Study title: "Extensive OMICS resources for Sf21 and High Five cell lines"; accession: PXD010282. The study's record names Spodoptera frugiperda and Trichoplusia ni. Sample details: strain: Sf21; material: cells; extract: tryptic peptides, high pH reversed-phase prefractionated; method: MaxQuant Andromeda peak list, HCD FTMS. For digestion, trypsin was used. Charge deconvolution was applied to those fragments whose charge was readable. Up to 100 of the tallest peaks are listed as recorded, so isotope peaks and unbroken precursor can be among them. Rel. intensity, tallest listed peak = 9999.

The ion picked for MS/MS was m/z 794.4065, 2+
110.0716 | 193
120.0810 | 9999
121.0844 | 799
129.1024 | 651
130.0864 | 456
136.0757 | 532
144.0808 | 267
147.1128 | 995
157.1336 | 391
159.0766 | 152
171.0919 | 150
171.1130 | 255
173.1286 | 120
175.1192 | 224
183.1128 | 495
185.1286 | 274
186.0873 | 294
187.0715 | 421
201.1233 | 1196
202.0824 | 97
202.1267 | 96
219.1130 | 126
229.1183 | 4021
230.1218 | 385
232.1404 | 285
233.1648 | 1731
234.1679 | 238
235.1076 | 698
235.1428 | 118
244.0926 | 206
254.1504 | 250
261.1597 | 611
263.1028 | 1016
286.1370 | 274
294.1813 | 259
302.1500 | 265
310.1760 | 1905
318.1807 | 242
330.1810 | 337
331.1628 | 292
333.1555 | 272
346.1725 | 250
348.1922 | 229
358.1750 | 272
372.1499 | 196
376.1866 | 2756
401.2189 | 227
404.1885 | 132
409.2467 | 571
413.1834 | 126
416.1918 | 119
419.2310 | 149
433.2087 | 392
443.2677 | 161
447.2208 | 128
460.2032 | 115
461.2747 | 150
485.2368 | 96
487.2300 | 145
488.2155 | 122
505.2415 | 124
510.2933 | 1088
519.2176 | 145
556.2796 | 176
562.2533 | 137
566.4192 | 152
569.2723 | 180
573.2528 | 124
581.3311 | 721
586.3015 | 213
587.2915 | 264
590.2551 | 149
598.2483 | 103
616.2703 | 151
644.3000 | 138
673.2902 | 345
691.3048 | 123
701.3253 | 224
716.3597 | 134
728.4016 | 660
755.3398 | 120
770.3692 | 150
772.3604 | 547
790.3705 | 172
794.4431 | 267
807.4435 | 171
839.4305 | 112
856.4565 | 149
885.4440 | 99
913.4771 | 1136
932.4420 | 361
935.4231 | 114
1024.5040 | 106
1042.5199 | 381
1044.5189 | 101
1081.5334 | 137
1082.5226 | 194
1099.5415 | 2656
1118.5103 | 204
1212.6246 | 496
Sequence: IDFLGEGQFATVYK [0.99]
Mods: none
Molecular formula: C75H110N16O22
Calculated monoisotopic mass: 1586.7981 Da
Bonds covered: 12 of 13
Precursor neutral mass: 1586.798 Da
Assignments: immonium F (120.0810), immonium F isotope (121.0844), y1-H2O (129.1024), y1-NH3 (130.0864), immonium Y (136.0757), y1 (147.1128), GE-CO internal (159.0766), LG internal (171.1130), GQ internal (186.0873), GE internal (187.0715), a2 (201.1233), a2 isotope (202.1267), FA internal (219.1130), b2 (229.1183), b2 isotope (230.1218), FL-CO internal (233.1648), FL-CO internal isotope (234.1679), DF-CO internal (235.1076), GEG internal (244.0926), FL internal (261.1597), DF internal (263.1028), y2 (310.1760), FLG internal (318.1807), GQF internal (333.1555), a3 (348.1922), b3-H2O (358.1750), GEGQ internal (372.1499), b3 (376.1866), y3 (409.2467), FATV internal (419.2310), DFLG internal (433.2087), FLGE internal (447.2208), y4 (510.2933), y5 (581.3311), y6 (728.4016), y7-NH3 (839.4305), y7 (856.4565), y8 (913.4771), y9-H2O (1024.5040), y9 (1042.5199), y10-H2O (1081.5334), y10-NH3 (1082.5226), y10 (1099.5415), y11 (1212.6246)